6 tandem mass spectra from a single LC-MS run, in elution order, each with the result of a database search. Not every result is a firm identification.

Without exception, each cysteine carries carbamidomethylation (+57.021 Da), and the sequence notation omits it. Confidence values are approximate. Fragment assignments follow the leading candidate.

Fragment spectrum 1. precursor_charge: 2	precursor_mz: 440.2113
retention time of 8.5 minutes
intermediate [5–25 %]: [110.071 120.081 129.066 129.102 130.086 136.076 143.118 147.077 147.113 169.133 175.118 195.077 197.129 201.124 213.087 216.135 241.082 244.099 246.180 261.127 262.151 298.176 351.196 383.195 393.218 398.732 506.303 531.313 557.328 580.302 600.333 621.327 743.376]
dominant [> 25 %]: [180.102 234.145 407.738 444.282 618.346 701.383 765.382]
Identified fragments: 147.113 (y1 +K), 246.180 (y2 +V), 393.218 (y3 +M(+15.99)), 506.303 (y4 +L), 621.327 (y5 +D), 129.102 (y1-H2O), 130.086 (y1-NH3), 557.328 (y5-CH4SO), 241.082 (b2-H2O)
Sequence: EEDLM(+15.99)VK - strong, 90%
Matched intensity: 17%
Likely co-fragmented peptide: IM(+15.99)SSPLSK [z=2] - 234.145 (y2), 261.127 (b2), 444.282 (y4), 531.313 (y5), 618.346 (y6), 765.382 (y7)

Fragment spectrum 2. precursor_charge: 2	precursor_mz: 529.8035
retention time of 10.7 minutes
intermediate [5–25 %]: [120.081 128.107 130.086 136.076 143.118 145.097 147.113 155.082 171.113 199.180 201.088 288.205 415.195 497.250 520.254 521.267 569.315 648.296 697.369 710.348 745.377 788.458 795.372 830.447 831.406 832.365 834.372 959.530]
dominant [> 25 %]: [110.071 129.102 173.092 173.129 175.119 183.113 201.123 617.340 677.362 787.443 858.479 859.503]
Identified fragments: 175.119 (y1 +R), 617.340 (y5), 787.443 (y7 +GL), 858.479 (y8 +A), 959.530 (y9 +T), 201.123 (b2 +VT), 183.113 (b2-H2O), 173.129 (a2), 143.118 (GL-CO internal), 145.097 (TA-CO internal), 155.082 (TA-H2O internal), 171.113 (GL internal), 173.092 (TA internal)
Sequence: VTAGLNQTVR - strong, 90%
Matched intensity: 50%

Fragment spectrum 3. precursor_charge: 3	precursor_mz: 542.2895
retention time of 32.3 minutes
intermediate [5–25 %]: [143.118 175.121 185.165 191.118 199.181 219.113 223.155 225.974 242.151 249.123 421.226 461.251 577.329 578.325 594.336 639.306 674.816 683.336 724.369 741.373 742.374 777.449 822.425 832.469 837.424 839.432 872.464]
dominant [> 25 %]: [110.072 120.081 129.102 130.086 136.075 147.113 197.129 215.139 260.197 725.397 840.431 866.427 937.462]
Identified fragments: 147.113 (y1 +K), 260.197 (y2 +I), 725.397 (y6), 872.464 (y7 +F), 683.336 (b11²⁺), 129.102 (y1-H2O), 130.086 (y1-NH3), 674.816 (b11-NH3²⁺), 249.123 (TF internal), 110.072 (Imm-H), 120.081 (Imm-F), 136.075 (Imm-Y)
Sequence: KNTFYVFNHVDIK - moderate, 75%

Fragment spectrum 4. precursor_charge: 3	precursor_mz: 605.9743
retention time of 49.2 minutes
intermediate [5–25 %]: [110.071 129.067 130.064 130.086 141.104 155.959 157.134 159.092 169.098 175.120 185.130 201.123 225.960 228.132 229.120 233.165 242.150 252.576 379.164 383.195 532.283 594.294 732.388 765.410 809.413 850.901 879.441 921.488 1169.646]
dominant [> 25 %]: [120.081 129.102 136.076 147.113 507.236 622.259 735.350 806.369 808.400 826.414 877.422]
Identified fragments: 175.120 (y1 +R), 507.236 (y4 +CAT), 622.259 (y5 +D), 735.350 (y6 +I), 806.369 (y7 +A), 877.422 (y8 +A), 826.414 (b7), 594.294 (b5-H2O), 808.400 (b7-H2O), 921.488 (b8-H2O), 532.283 (b10-H2O²⁺), 141.104 (PA-CO internal), 157.134 (LA-CO internal), 169.098 (PA internal), 185.130 (LA internal), 201.123 (DL-CO internal), 229.120 (DL internal), 383.195 (PAVD internal), 159.092 (Imm-W)
Sequence: EWKPAVDLAAIDCATR - strong, 90%
Matched intensity: 56%

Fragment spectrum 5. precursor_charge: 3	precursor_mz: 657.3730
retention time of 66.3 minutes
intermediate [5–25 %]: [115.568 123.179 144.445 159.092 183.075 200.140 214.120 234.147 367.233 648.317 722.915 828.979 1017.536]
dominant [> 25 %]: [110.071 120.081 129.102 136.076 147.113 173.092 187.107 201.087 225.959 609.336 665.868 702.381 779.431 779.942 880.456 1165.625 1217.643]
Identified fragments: 147.113 (y1 +K), 234.147 (y2 +S), 1017.536 (y9), 1217.643 (y11 +TV), 609.336 (y11²⁺), 665.868 (y12²⁺ +I), 779.431 (y14²⁺ +NI), 828.979 (y15²⁺ +V), 201.087 (b2 +EA), 129.102 (y1-H2O), 183.075 (b2-H2O), 173.092 (a2), 187.107 (VS internal), 214.120 (VN internal), 110.071 (Imm-H), 120.081 (Imm-F)
Sequence: EALVNIITVHAEVFTVSK - strong, 90%
Matched intensity: 62%

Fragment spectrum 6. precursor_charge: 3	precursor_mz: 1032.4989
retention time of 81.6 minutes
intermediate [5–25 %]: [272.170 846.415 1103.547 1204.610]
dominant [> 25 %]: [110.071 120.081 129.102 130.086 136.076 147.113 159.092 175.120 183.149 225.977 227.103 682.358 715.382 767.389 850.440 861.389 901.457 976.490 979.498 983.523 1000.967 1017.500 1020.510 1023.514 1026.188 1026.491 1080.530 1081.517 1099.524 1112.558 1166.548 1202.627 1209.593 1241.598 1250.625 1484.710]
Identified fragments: nothing assigned
Sequence: no confident match

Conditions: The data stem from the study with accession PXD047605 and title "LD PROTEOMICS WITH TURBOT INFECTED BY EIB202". The sample derives from Scophthalmus maximus. The sample: material: liver lipid droplets; time: 48 hours post-injection; treatment: PBS injection (control). The peptides result from digestion with trypsin. Run on Q Exactive HF, fragmented with HCD.